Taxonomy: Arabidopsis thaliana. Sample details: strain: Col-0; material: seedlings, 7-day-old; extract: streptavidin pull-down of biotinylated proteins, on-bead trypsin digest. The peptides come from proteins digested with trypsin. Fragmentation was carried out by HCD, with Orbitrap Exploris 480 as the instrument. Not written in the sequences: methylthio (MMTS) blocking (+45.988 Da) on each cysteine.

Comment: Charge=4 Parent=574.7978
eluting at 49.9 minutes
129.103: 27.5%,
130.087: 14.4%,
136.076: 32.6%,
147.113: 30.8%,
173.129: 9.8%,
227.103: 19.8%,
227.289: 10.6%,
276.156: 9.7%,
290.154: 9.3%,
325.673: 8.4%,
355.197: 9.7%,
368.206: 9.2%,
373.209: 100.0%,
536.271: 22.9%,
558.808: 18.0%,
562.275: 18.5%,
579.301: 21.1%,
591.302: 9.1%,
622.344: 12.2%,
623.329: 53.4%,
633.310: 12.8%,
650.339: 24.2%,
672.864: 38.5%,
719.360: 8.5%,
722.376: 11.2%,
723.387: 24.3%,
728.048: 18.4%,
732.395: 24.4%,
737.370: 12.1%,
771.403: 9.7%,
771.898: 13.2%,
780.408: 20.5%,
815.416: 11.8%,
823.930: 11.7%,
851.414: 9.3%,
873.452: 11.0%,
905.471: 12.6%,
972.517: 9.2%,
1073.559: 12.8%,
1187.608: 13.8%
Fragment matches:
mz,ion
147.11,y1 +K
276.16,y2 +E
373.21,y3 +P
536.27,y4 +Y
732.40,y6 +PV
558.81,y9^2 +LRD
623.33,y10^2 +E
672.86,y11^2 +V
723.39,y12^2 +T
780.41,y13^2 +N
823.93,y14^2 +S
728.05,y19^3
368.21,b3 +NPR
579.30,b5 +PN
290.15,b5^2
650.34,b6 +A
325.67,b6^2
737.37,b7 +S
851.41,b8 +N
129.10,y1-18
130.09,y1-17
355.20,y3-18
771.40,y13-18^2
771.90,y13-17^2
815.42,y14-17^2
562.28,b5-17
633.31,b6-17
719.36,b7-18
622.34,a6
227.10,int. PE
136.08,immonium Y
What it could be:
1. NPRPNASNTVELRDPVYPEK - very high
Formula: C99H158N30O33
Theoretical neutral mass: 2295.1608 Da
Cleavages seen: 14 of 19
Order not shown by the fragments: P2-R3, P4-N5, L12-D14, P15-V16